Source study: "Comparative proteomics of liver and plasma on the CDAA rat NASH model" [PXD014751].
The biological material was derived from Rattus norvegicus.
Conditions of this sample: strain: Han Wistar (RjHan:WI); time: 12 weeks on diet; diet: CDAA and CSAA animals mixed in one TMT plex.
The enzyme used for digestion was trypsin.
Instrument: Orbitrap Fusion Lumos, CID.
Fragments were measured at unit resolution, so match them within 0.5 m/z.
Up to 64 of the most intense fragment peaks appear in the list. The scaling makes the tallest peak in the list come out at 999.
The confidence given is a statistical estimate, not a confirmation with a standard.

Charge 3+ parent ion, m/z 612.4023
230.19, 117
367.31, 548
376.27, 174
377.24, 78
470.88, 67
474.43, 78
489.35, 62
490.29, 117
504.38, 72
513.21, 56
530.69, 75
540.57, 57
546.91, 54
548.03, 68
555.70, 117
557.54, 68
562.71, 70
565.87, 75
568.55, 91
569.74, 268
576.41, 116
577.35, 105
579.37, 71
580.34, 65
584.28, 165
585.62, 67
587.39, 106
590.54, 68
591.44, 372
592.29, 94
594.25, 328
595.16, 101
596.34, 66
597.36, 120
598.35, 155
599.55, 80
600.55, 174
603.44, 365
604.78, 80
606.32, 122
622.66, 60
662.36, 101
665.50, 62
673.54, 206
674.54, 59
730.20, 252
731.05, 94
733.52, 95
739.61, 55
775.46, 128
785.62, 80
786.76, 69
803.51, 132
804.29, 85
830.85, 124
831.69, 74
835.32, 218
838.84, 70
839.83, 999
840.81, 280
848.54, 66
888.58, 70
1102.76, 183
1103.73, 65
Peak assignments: 367.31 is y(2)++, 376.27 is y(1), 377.24 is b(1), 474.43 is y(4)++, 490.29 is b(2), 587.39 is y(6)++, 591.44 is b(3), 592.29 is b(3) isotope, 662.36 is b(4), 673.54 is y(8)++, 730.20 is y(9)++, 733.52 is y(2), 775.46 is b(5), 848.54 is y(3), 888.58 is b(6), 1102.76 is b(8), 1103.73 is b(8) isotope
Possible sequences:
1) (+229.16)-FLTALIVDK(+229.16)K(+229.16), almost certain
Molecular formula: C79[13C]12H154N15[15N]3O20
Explained intensity: 31%
Bond coverage: 9 of 9
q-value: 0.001
Species: Rattus norvegicus
Termini: one end was not made by the enzyme